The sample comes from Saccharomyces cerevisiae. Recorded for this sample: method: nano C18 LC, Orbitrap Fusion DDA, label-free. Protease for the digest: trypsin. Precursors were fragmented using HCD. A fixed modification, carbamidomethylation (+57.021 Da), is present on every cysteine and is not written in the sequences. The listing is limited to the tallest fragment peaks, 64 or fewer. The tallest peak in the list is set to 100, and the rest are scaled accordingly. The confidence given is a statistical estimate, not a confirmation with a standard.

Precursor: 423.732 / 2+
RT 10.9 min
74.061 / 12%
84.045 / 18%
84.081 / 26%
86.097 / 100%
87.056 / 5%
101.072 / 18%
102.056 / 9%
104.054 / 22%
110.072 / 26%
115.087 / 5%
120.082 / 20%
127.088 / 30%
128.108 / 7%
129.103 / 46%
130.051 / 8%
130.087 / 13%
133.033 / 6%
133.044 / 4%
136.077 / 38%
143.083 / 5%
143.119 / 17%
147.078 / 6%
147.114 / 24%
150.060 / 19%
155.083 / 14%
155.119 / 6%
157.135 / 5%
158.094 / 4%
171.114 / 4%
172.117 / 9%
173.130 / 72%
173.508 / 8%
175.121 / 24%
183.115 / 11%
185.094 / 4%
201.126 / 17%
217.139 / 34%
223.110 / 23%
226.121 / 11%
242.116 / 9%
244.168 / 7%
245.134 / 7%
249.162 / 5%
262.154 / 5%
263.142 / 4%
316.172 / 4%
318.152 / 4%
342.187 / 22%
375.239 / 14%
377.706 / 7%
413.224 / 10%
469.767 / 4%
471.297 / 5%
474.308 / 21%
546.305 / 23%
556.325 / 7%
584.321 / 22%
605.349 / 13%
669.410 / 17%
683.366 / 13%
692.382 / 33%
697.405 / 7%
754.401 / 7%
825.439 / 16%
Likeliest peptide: GPSMVLSR [secure]
Modified residues: none
Formula: C35H63N11O11S
Monoisotopic mass: 845.4429 Da
Intensity explained: 29%
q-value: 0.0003
Order not fixed by the main ion series: G1-P2
Interpreted peaks:
| m/z | ion |
|---|---|
| 86.097 | imm. L/I |
| 104.054 | imm. M |
| 127.088 | a2 |
| 155.083 | b2 |
| 158.094 | y1-NH3 |
| 175.121 | y1 |
| 242.116 | b3 |
| 262.154 | y2 |
| 318.152 | internal SMV |
| 375.239 | y3 |
| 474.308 | y4 |
| 605.349 | y5 |
| 692.382 | y6 |